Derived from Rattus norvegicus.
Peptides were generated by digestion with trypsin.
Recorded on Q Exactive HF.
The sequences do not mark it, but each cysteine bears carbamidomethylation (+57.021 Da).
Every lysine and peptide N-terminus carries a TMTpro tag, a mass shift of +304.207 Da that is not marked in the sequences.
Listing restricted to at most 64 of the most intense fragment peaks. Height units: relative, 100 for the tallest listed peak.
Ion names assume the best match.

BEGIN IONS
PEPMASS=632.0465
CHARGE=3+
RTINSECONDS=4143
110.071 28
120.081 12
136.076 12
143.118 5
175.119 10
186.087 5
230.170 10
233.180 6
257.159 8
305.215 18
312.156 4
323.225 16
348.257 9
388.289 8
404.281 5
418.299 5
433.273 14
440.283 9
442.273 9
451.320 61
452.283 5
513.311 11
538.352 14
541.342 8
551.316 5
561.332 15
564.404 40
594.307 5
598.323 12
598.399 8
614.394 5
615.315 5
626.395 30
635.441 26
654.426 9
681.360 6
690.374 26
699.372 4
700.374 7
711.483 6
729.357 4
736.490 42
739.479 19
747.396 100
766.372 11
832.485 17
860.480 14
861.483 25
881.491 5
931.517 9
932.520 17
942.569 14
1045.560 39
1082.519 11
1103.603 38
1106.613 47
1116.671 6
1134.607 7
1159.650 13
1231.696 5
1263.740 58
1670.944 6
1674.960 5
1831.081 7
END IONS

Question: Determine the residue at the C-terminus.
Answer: K, that is, lysine.

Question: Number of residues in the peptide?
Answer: 12 residues in total.

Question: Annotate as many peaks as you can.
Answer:
whole tag 305.215
b1 433.273
y1 451.320
b2 561.332
y2 564.404
y3 635.441
b3 690.374
y4 736.490
b4 747.396
a5 832.485
b5 860.480
b6 931.517
b7 1045.560

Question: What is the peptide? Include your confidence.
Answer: QQEGIANITALK
Confidence: very strong
Also possible: none close

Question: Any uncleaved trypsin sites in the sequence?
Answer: None.

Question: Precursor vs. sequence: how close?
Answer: Since the calculated m/z is 632.0466, the error works out to -0.2 ppm.

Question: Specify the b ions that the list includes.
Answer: b1, b2, b3, b4, b5, b6 and b7.